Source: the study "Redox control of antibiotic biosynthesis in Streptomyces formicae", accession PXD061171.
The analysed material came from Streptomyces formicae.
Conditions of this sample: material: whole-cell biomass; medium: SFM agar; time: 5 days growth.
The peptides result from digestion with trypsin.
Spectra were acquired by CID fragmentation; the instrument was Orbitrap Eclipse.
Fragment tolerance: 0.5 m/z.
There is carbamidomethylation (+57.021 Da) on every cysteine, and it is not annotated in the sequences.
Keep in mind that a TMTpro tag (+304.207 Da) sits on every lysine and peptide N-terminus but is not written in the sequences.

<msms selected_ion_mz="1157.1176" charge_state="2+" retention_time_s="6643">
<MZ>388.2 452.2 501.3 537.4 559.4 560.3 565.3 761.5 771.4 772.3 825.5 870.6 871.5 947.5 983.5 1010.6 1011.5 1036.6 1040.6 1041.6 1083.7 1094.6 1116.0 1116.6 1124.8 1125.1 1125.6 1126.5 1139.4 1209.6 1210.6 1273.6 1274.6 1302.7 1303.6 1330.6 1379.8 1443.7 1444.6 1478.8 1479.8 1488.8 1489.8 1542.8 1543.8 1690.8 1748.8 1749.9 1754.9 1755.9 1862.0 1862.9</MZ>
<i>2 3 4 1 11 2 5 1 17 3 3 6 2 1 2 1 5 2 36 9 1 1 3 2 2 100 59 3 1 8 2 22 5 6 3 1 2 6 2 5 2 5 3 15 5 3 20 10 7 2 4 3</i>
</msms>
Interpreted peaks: {"559.4": "y5", "771.4": "y7 +PD", "870.6": "y8 +V", "1040.6": "y10 +GI", "1488.8": "y13 +WFD", "1748.8": "y15 +PY", "1862.0": "y16 +L", "452.2": "b1 +M(+15.99)", "565.3": "b2 +L", "825.5": "b4 +PY", "1011.5": "b5 +W", "1273.6": "b7 +FD", "1330.6": "b8 +G", "1443.7": "b9 +I", "1542.8": "b10 +V", "1754.9": "b12 +PD", "537.4": "a2", "560.3": "y5 M+1", "772.3": "y7 M+1", "871.5": "y8 M+1", "1041.6": "y10 M+1", "1274.6": "b7 M+1", "1444.6": "b9 M+1", "1489.8": "y13 M+1", "1543.8": "b10 M+1", "1749.9": "y15 M+1", "1755.9": "b12 M+1", "1862.9": "y16 M+1"}
Proposed sequence: M(+15.99)LPYWFDGIVPDLLTGR - confident, 99%
PTMs: oxidation on M1; Formula: C103[13C]7H166N22[15N]2O28S; Mass error: +0.3 ppm; Explained intensity: 50%; Backbone bonds with an ion: 9 of 16; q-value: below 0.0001; Source protein: 2,3-bisphosphoglycerate-dependent phosphoglycerate mutase (gpmA, A0A291QBC2); Protein positions: 163-179; Species: Streptomyces formicae; Precursor neutral mass: 2312.221 Da; Residues whose order the peaks leave open: P3-Y4, F6-D7, P11-D12, L13-R17